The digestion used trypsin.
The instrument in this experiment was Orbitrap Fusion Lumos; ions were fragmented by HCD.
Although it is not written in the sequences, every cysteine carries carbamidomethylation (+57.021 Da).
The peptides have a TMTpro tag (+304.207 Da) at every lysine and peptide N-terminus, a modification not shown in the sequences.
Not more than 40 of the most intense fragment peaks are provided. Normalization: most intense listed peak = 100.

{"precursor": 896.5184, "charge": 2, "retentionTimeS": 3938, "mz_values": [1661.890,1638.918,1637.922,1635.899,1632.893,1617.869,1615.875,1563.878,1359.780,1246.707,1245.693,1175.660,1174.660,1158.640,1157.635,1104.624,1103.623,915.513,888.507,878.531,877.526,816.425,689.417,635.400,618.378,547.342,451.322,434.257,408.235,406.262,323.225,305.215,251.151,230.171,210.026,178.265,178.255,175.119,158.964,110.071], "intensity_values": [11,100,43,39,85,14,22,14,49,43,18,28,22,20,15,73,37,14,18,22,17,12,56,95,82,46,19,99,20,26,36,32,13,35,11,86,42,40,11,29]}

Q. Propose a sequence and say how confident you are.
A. EIAAPELEPLHLR, probability 99%

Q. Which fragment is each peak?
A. 110.07 (immonium H); 175.12 (y1); 251.15 (LH internal); 305.22 (tag ion); 406.26 (a1); 408.24 (y3-NH3); 434.26 (b1); 547.34 (b2); 618.38 (b3); 635.40 (y5); 689.42 (b4); 877.53 (y7); 915.51 (b6); 1103.62 (y9); 1157.64 (b8); 1158.64 (b8 iso1); 1174.66 (y10); 1175.66 (y10 iso1); 1245.69 (y11)

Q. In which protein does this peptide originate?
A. Titin (Ttn, A2ASS6), residues 1677 to 1689.